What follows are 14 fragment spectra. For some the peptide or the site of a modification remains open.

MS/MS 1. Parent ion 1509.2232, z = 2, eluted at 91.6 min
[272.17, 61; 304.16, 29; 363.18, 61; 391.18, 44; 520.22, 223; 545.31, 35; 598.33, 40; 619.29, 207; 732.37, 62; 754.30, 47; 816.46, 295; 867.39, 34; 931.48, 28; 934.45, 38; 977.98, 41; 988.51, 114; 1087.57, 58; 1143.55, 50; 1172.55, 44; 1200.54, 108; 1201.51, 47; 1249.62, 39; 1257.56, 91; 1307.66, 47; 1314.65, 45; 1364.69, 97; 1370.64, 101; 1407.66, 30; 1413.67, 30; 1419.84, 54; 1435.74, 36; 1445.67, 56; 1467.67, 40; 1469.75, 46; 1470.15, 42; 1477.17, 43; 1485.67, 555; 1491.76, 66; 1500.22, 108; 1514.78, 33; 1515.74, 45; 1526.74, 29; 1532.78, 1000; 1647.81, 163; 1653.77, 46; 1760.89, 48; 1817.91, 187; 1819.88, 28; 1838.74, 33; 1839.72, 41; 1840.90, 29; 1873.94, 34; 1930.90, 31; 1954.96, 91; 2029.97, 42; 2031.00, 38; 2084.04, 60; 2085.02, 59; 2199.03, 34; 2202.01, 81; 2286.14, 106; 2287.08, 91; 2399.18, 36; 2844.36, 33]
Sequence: [Carbamidomethyl]-FWEVISDEHGIDPAGGYVGDSALQLER
ID confidence: 0.70
Measured neutral mass: 3016.432 Da
Fragment ions:
304.16	y2
363.18	a2
391.18	b2
520.22	b3
545.31	y4
619.29	b4
732.37	b5
816.46	y7
931.48	y8
934.45	b7
977.98	y19^2
988.51	y9
1087.57	y10
1143.55	y22^2
1172.55	a9
1200.54	b9
1249.62	y24^2
1257.56	b10
1307.66	y12
1364.69	y13
1370.64	b11
1413.67	b26-NH3^2
1435.74	y14
1467.67	b12-H2O
1485.67	b12
1500.22	parent-H2O^2
1514.78	y15-H2O
1515.74	y15-NH3
1532.78	y15
1647.81	y16
1653.77	b14
1760.89	y17
1817.91	y18
1930.90	b17
1954.96	y19
2084.04	y20
2199.03	y21
2202.01	b20
2399.18	y23

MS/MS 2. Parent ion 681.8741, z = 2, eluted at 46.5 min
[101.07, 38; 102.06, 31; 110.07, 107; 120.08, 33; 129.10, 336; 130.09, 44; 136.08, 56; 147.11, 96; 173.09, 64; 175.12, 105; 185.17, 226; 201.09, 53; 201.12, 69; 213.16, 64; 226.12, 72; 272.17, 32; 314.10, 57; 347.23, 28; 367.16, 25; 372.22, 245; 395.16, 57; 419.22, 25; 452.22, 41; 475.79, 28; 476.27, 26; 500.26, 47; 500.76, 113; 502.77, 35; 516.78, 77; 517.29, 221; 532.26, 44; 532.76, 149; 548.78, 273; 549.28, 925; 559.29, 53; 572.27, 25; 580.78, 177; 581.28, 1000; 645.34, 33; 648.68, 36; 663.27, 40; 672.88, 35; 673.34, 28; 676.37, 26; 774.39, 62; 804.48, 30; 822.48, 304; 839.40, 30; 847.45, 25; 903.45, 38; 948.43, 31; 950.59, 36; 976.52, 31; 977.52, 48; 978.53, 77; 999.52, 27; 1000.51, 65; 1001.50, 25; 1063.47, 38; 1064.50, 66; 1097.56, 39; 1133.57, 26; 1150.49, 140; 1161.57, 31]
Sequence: [Glu->pyro-Glu]-EDSVKPGAHLTVK
ID confidence: 0.60
Measured neutral mass: 1361.734 Da
Fragment ions:
102.06	immonium E
110.07	immonium H
129.10	y1-H2O
130.09	y1-NH3
147.11	y1
314.10	b3
347.23	y3
395.16	b4-H2O
452.22	b9^2
475.79	y9^2
500.26	b10-NH3^2
559.29	b11^2
672.88	parent-H2O^2
804.48	y8-H2O
822.48	y8
903.45	b9
950.59	y9

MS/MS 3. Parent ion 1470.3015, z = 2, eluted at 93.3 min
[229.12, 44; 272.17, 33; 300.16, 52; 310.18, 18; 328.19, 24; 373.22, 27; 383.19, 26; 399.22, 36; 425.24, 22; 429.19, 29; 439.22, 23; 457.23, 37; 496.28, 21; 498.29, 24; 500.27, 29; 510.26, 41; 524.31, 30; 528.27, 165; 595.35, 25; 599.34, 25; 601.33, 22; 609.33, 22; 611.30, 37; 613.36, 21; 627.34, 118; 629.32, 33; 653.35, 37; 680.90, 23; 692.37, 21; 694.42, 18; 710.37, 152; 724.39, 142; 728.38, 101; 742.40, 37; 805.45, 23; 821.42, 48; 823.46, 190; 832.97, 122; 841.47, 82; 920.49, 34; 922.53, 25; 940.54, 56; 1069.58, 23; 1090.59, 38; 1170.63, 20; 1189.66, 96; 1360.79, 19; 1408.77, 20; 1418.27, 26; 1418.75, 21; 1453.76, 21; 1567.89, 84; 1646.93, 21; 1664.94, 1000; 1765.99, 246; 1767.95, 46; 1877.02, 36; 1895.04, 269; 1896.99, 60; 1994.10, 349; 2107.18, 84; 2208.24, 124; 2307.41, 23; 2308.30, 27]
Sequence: EVVEAVTIVETPPMVVVGIVGYVETPRG
ID confidence: 0.85
Theoretical neutral mass: 2938.5725 Da | Bonds covered: 12 of 27 | Measured neutral mass: 2938.588 Da | Peptide ends: one end was not made by the enzyme
Fragment ions:
229.12	b2
300.16	internal VEA
310.18	b3-H2O
328.19	b3
399.22	internal VVEA
439.22	b4-H2O
457.23	b4
500.27	a5
510.26	b5-H2O
528.27	b5
599.34	a6
609.33	b6-H2O
627.34	b6
710.37	b7-H2O
728.38	b7
821.42	y7
823.46	b8-H2O
841.47	b8
922.53	b9-H2O
940.54	b9
1069.58	b10
1090.59	y10
1170.63	b11

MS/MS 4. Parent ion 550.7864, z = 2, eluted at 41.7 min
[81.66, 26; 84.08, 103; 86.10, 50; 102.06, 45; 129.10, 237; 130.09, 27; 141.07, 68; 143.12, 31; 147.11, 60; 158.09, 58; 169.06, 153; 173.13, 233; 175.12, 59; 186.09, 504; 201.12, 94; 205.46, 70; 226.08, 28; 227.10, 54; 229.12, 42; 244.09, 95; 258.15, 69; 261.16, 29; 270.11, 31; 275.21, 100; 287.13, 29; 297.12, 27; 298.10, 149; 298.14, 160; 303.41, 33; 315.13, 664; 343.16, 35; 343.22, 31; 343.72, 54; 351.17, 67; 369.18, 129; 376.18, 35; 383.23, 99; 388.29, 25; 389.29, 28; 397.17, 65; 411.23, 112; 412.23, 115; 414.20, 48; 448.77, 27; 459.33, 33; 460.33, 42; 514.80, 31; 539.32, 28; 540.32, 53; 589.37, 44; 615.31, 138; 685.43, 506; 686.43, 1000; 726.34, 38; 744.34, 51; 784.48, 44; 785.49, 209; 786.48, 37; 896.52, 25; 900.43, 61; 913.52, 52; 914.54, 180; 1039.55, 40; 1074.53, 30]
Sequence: TVGVEPAADGKG
ID confidence: 0.80
Measured neutral mass: 1099.558 Da
Fragment ions:
84.08	immonium K-NH3
102.06	immonium E
173.13	a2
201.12	b2
258.15	b3
261.16	y3
376.18	y4
615.31	y7
726.34	y8-H2O
744.34	y8
900.43	y10

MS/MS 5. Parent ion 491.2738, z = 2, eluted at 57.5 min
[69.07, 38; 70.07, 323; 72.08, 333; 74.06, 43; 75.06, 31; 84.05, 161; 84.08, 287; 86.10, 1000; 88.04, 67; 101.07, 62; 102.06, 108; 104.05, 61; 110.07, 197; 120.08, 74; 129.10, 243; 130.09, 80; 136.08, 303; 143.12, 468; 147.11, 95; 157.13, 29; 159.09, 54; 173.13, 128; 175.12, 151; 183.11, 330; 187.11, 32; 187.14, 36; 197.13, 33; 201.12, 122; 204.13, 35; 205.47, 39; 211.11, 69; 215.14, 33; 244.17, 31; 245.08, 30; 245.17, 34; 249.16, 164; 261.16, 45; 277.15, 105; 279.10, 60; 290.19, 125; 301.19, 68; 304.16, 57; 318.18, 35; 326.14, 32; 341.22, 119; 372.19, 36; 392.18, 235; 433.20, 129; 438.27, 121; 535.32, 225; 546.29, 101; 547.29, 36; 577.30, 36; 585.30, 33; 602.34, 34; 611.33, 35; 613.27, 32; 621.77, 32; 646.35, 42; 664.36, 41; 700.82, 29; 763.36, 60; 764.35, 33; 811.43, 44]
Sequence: [Carbamidomethyl]-IFEPPPPK
ID confidence: 0.75
Measured neutral mass: 980.533 Da
Fragment ions:
70.07	immonium P
84.05	immonium E-H2O
84.08	immonium K-NH3
86.10	immonium L/I
102.06	immonium E
120.08	immonium F
129.10	y1-H2O
130.09	y1-NH3
143.12	a1
147.11	y1
244.17	y2
290.19	a2
318.18	b2
341.22	y3
438.27	y4
535.32	y5
646.35	y6-H2O
664.36	y6
811.43	y7

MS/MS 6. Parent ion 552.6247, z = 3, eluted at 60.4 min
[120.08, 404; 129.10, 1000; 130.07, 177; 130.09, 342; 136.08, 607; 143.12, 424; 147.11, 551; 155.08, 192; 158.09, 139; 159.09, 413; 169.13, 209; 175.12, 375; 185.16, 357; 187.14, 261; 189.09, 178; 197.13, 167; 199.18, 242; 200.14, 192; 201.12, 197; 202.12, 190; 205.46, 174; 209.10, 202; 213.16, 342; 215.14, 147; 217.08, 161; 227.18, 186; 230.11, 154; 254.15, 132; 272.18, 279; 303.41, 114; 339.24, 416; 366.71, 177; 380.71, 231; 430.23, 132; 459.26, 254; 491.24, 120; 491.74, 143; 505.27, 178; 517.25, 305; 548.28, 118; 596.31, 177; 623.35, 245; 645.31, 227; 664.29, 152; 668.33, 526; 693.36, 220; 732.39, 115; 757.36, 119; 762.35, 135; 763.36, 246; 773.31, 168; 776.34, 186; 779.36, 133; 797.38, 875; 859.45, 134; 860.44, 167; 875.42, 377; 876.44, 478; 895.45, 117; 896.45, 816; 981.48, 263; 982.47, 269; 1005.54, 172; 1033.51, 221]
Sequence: GIT[Dehydrated]INAAHVEYSTAAR
ID confidence: 0.85
Theoretical neutral mass: 1654.8427 Da | Bonds covered: 8 of 15 | Measured neutral mass: 1654.852 Da
Fragment ions:
136.08	immonium Y
143.12	a2
158.09	y1-NH3
175.12	y1
254.15	b3
380.71	b8^2
505.27	y5
517.25	y9^2
623.35	b7
645.31	y12^2
668.33	y6
779.36	y7-H2O
797.38	y7
896.45	y8
1033.51	y9

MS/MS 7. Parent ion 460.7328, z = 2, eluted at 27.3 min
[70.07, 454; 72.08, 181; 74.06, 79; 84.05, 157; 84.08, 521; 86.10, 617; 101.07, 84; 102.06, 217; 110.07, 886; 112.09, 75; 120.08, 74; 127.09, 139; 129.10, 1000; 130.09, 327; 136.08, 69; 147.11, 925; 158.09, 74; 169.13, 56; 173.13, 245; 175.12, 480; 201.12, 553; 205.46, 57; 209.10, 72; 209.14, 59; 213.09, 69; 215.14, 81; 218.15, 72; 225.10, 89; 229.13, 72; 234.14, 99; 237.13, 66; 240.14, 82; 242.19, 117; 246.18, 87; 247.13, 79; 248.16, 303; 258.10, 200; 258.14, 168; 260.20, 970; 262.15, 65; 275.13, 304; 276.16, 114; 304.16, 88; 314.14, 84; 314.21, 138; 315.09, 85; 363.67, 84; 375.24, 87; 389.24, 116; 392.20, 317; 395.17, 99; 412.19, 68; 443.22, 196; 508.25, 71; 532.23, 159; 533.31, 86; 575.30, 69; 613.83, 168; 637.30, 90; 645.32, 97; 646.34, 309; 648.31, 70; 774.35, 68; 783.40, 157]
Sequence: HHAADLEK
ID confidence: 0.99
Theoretical neutral mass: 919.4512 Da | Bonds covered: 7 of 7 | Measured neutral mass: 919.451 Da | Peptide ends: one end was not made by the enzyme
Fragment ions:
84.05	immonium E-H2O
84.08	immonium K-NH3
86.10	immonium L/I
102.06	immonium E
110.07	immonium H
129.10	y1-H2O
130.09	y1-NH3
147.11	y1
209.10	b4^2
247.13	a2
258.14	y2-H2O
275.13	b2
276.16	y2
389.24	y3
392.20	y7^2
395.17	internal HAAD
532.23	b5
575.30	y5
645.32	b6
646.34	y6
774.35	b7
783.40	y7

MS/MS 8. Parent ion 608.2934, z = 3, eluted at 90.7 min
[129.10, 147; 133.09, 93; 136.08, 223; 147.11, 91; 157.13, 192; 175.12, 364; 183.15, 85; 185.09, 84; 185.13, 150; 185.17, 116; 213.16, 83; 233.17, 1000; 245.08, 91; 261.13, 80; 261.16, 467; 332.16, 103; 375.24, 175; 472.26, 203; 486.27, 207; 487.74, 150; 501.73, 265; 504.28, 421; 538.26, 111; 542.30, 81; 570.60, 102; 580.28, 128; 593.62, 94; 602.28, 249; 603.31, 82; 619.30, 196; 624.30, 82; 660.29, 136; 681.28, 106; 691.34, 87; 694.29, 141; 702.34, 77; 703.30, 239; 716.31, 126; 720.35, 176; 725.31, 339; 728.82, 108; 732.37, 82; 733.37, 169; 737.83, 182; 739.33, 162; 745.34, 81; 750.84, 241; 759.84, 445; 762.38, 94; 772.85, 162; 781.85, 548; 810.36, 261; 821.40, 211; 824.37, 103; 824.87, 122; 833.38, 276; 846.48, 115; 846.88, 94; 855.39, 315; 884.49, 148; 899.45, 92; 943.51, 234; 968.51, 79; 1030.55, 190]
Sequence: LFIGGLSFETTDESLR with a potassium ion in place of a proton (+37.956 Da) (unlocalised)
ID confidence: 0.90
Measured neutral mass: 1821.858 Da
Fragment ions:
175.12	y1
233.17	a2
245.08	internal DE
261.16	b2
375.24	y3
486.27	y4-H2O
504.28	y4
570.60	y15^3
602.28	parent-H2O^3
619.30	y5
702.34	y6-H2O
716.31	y13-H2O^2
720.35	y6
725.31	y13^2
772.85	y14-H2O^2
781.85	y14^2
821.40	y7
846.88	y15-NH3^2
855.39	y15^2

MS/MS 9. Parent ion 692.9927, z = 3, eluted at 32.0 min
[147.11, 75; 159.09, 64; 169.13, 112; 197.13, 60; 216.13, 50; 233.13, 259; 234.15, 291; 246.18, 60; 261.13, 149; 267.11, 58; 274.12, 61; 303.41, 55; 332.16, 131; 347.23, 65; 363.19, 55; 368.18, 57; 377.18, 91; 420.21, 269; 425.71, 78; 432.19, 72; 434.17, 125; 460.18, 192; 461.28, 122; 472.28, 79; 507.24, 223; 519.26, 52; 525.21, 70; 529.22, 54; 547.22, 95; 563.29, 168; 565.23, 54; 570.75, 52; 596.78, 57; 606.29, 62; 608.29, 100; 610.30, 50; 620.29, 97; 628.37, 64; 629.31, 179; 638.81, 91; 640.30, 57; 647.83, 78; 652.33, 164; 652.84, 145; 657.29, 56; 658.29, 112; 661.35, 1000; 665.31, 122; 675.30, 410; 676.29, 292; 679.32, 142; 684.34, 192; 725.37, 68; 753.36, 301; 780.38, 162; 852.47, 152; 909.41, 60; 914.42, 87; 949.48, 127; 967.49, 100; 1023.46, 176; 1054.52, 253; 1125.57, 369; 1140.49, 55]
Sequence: [Carbamidomethyl]-MRPNSNTPVNETATASDSK
ID confidence: 0.40
Measured neutral mass: 2075.956 Da
Fragment ions:
147.11	y1
216.13	y2-H2O
234.15	y2
507.24	y5
608.29	y6
610.30	y12^2
640.30	b11-H2O^2
679.32	y7
780.38	y8
909.41	y9
1023.46	y10
1054.52	b9

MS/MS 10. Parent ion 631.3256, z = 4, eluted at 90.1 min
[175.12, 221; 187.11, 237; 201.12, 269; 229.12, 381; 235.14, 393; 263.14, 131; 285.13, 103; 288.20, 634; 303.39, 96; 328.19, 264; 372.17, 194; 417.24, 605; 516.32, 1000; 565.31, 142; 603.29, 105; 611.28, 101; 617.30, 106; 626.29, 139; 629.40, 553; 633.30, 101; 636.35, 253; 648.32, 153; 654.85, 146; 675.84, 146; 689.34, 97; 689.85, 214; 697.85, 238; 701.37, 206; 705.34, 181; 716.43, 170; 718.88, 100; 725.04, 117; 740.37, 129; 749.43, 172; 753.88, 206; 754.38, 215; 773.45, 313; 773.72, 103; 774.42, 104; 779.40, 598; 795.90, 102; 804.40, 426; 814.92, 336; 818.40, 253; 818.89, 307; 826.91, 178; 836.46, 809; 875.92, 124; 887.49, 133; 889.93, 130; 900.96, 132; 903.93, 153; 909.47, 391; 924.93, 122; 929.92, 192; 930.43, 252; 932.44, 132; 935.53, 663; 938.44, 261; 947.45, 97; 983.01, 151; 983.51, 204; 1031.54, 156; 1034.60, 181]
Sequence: no confident match
Measured neutral mass: 2521.273 Da

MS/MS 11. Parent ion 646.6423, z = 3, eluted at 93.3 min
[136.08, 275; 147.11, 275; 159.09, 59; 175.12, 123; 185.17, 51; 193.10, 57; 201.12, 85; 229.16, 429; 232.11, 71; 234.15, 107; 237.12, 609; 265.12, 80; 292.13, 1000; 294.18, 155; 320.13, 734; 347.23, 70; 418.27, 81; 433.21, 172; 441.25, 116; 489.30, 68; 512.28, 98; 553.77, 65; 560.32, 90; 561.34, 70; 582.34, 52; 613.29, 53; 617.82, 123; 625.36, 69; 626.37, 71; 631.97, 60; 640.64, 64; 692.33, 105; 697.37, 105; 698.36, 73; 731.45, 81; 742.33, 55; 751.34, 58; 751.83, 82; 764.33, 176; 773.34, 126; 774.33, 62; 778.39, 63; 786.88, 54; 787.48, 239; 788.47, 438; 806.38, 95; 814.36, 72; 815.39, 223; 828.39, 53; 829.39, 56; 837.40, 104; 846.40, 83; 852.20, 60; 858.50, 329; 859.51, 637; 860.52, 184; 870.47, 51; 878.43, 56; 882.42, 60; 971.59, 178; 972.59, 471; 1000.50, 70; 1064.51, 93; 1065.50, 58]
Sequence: unknown
Measured neutral mass: 1936.905 Da

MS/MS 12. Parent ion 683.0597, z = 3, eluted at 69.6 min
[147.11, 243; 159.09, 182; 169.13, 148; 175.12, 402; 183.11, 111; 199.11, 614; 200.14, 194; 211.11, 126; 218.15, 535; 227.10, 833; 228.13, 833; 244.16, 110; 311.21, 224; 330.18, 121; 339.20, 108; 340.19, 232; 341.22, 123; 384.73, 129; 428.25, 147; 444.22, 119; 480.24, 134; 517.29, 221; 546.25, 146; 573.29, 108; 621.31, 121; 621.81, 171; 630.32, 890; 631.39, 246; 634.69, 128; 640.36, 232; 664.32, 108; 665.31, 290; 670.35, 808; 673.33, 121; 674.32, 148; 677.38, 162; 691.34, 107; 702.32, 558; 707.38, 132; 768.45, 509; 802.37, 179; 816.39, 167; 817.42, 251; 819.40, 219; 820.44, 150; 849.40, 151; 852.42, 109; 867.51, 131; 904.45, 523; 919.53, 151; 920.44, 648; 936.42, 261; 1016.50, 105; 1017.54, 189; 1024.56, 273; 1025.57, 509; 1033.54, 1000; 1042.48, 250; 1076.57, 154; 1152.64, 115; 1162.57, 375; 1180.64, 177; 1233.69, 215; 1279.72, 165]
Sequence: [Carbamidomethyl]-APIRPDIVNFVHTNLRK
ID confidence: 0.65
Measured neutral mass: 2046.157 Da
Fragment ions:
147.11	y1
200.14	y3-NH3^2
311.21	a3
339.20	b3
384.73	y6^2
517.29	b9^2
631.39	y5
640.36	b11^2
677.38	parent-NH3^3
707.38	b6
768.45	y6
867.51	y7
919.53	b8
1180.64	b10
1279.72	b11

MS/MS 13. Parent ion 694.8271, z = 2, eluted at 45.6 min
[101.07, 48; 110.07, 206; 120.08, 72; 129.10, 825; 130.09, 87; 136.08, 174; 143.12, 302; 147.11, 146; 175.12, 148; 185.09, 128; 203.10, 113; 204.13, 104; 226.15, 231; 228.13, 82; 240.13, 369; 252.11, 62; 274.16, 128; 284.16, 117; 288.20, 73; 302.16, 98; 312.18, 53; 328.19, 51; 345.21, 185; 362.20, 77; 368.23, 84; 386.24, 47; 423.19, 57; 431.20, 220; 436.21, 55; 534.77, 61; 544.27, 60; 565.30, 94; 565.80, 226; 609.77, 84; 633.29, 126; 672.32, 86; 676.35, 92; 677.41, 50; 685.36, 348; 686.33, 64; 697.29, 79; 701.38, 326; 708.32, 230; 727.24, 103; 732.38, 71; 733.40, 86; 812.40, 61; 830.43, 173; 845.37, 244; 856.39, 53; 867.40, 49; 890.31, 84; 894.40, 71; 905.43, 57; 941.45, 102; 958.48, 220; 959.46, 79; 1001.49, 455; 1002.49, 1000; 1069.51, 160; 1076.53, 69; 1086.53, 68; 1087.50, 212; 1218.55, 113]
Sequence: [Carbamidomethyl]-LMELHGEGSSSGK
ID confidence: 0.85
Theoretical neutral mass: 1387.6402 Da | Bonds covered: 8 of 12 | Measured neutral mass: 1387.640 Da
Fragment ions:
110.07	immonium H
129.10	y1-H2O
130.09	y1-NH3
143.12	a1
147.11	y1
204.13	y2
274.16	a2
302.16	b2
423.19	y9^2
431.20	b3
544.27	b4
609.77	y12^2
633.29	y7-H2O
708.32	y8
845.37	y9
867.40	b7
1069.51	y11-H2O
1087.50	y11
1218.55	y12

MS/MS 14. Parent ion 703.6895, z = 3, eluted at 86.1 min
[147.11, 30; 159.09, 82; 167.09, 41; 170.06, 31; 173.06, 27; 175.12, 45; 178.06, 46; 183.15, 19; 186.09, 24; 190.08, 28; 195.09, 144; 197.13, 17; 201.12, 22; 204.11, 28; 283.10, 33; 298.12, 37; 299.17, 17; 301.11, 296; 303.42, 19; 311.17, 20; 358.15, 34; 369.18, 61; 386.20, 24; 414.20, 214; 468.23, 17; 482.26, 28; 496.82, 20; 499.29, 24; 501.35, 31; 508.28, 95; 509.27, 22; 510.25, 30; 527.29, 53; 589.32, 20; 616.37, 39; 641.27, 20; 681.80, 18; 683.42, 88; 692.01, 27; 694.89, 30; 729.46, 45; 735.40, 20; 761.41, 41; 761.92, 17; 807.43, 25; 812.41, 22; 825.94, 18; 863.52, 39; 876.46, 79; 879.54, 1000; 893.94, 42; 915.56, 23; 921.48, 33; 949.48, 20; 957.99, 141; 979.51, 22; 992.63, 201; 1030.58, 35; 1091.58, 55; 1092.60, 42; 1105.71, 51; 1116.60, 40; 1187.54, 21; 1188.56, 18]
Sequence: GHYTEGAELVDSVLDVVRK and a sodium ion in place of a proton (+21.982 Da), position not fixed by the fragments
ID confidence: 0.90
Measured neutral mass: 2108.047 Da
Fragment ions:
147.11	y1
167.09	a2
195.09	b2
358.15	b3
501.35	y4
616.37	y5
641.27	b12^2
681.80	b13-H2O^2
729.46	y6
761.41	y14^2
825.94	y15^2
876.46	y16^2
915.56	y8
949.48	y17-NH3^2
957.99	y17^2
1030.58	y9

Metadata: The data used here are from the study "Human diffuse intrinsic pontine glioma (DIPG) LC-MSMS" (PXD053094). Taxonomy: Homo sapiens. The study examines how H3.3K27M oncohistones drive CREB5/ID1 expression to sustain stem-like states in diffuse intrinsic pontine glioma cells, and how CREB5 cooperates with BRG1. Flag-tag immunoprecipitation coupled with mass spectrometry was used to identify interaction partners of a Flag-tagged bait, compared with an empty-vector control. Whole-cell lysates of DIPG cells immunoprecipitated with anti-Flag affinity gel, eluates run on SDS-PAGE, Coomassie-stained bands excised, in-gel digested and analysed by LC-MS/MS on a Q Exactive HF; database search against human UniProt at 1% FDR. Recorded for this sample: material: anti-Flag immunoprecipitate from whole-cell lysate; extract: Flag affinity pull-down, SDS-PAGE gel bands. Enzyme used for proteolysis: trypsin. Fragmentation: HCD; instrument: Q Exactive HF.